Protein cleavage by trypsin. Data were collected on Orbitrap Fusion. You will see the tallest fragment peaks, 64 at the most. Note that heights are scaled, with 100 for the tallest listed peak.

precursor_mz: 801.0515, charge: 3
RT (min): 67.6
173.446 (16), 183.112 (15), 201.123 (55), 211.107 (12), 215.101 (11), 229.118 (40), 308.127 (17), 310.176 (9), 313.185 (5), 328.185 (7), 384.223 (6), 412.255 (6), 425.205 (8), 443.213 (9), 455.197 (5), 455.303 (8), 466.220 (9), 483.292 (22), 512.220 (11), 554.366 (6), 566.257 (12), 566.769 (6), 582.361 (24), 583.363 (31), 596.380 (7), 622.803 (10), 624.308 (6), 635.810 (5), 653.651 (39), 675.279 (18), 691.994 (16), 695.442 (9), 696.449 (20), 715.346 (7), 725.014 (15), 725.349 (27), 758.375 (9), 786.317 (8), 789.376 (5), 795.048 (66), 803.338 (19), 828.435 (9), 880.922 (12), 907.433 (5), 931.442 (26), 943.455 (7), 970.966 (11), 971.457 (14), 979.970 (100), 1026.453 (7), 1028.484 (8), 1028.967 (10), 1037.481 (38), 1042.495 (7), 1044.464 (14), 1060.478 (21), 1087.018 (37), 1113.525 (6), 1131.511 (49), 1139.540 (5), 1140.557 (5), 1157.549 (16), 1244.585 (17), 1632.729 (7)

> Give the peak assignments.
y2 at 308.127, y3 at 455.197, y4 at 512.220, y5 at 675.279, y6 at 803.338, y7 at 931.442, y7++ at 466.220, y8 at 1060.478, y9 at 1131.511, y9++ at 566.257, y10 at 1244.585, y10++ at 622.803, y13 at 1632.729, y14++ at 880.922, y16++ at 979.970, y17++ at 1037.481, y17+++ at 691.994, y18++ at 1087.018, y18+++ at 725.014, b2 at 229.118, b3 at 328.185, b4 at 443.213, b9 at 1044.464, b10 at 1157.549, y6-NH3 at 786.317, y16-H2O++ at 970.966, y16-NH3++ at 971.457, y17-H2O++ at 1028.484, y17-NH3++ at 1028.967, b2-H2O at 211.107, b3-H2O at 310.176, b4-H2O at 425.205, b9-H2O at 1026.453, b10-H2O at 1139.540, a2 at 201.123, prec-H2O+++ at 795.048, int(VD) at 215.101, int(NLLA) at 412.255, int(PTKC[+58.0055]NL) at 715.346, y18+++ iso1 at 725.349

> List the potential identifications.
EVVDPTKC[+58.0055]NLLAEKQYGFC[+58.0055]K (secure)